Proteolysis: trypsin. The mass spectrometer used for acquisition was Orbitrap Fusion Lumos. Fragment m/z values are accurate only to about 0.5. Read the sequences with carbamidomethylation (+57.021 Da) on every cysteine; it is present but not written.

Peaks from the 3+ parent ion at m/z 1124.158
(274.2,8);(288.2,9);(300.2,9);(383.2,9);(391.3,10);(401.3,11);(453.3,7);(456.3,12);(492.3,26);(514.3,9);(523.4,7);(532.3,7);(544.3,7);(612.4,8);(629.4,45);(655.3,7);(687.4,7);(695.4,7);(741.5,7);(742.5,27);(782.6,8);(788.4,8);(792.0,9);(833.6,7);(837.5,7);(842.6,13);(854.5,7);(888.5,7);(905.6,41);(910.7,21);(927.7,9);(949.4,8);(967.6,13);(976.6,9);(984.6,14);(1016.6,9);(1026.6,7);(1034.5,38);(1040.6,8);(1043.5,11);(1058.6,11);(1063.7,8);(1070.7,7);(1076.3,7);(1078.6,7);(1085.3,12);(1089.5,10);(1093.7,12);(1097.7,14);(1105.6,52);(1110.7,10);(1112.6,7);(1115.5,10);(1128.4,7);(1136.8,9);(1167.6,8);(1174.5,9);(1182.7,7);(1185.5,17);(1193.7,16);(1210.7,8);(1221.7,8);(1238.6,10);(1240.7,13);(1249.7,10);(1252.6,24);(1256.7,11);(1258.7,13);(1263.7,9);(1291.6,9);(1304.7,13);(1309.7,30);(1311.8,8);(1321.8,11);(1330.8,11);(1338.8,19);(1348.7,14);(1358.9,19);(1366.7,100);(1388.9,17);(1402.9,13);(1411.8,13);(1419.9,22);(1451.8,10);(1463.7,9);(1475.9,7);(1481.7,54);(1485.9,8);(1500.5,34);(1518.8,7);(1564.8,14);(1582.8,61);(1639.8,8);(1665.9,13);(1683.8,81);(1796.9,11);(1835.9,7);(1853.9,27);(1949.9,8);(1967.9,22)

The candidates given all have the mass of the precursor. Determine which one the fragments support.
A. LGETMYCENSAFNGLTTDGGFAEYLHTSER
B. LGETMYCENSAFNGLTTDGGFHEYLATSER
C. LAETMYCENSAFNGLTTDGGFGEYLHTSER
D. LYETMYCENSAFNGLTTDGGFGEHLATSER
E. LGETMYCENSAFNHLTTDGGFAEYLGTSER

LGETMYCENSAFNGLTTDGGFAEYLHTSER, candidate A. Matched b and y ions stand at 36 for A, 31 for B, 9 for C, 5 for D and 20 for E.

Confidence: 99%
Annotated peaks:
1366.7 → y12
1683.8 → y15
1582.8 → y14
1481.7 → y13
1105.6 → y9
629.4 → y5
905.6 → y7
1034.5 → y8
1309.7 → y11
1853.9 → y17
742.5 → y6
492.3 → y4
1252.6 → y10
1967.9 → y18
1338.8 → y24^2
1185.5 → b10
984.6 → y18^2
1348.7 → y12-H2O
1564.8 → y14-H2O
842.6 → y15^2
1258.7 → y23^2
1093.7 → y20^2
401.3 → b4
1796.9 → y16
391.3 → y3
1249.7 → y23-H2O^2
1238.6 → b11-H2O
1016.6 → y8-H2O
792.0 → y14^2
1463.7 → y13-H2O
514.3 → b5-H2O
300.2 → b3
927.7 → y17^2
1291.6 → y11-H2O
383.2 → b4-H2O
1167.6 → b10-H2O
612.4 → y5-NH3
1485.9 → y26^2
1949.9 → y18-H2O
453.3 → y7^2
655.3 → y11^2
695.4 → b6
741.5 → y13^2
837.5 → b7-H2O
532.3 → b5
1835.9 → y17-H2O
888.5 → y7-NH3